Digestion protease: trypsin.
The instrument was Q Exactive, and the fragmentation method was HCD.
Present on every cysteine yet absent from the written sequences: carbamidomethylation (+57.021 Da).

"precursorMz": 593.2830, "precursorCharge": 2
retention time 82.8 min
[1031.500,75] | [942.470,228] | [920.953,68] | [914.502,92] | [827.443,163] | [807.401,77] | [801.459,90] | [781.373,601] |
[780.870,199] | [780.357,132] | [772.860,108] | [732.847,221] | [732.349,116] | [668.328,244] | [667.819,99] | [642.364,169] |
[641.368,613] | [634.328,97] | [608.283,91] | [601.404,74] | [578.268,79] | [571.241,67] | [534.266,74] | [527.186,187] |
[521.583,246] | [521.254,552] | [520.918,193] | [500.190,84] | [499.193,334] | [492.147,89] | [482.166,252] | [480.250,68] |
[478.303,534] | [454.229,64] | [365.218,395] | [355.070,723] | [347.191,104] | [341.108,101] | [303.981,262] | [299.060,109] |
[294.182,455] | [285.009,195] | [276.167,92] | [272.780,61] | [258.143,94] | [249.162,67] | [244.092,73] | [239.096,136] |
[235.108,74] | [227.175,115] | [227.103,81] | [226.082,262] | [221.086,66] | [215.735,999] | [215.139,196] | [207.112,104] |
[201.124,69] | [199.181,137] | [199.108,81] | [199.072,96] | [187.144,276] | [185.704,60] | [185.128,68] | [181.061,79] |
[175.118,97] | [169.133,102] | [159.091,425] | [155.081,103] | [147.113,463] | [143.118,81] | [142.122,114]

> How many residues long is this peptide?
9 residues in total.

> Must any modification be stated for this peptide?
No, none to report.

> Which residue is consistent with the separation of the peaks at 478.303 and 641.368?
The distance between the peaks is 163.065, which fits the residue mass of tyrosine (Y), 163.063.

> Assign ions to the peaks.
y1+ (147.113), y2+ (294.182), y3+ (365.218), y4+ (478.303), y5+ (641.368), y6+ (827.443), y7+ (942.470), b2+ (244.092), b2-H2O+ (226.082), b3-H2O+ (341.108), b4-H2O+ (527.186), internal-WYLA (534.266), Imm-W (159.091)

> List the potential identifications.
ENDWYLAFK
Confidence: 99%

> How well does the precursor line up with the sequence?
The theoretical m/z is 593.2824, which gives an error of +1.0 ppm.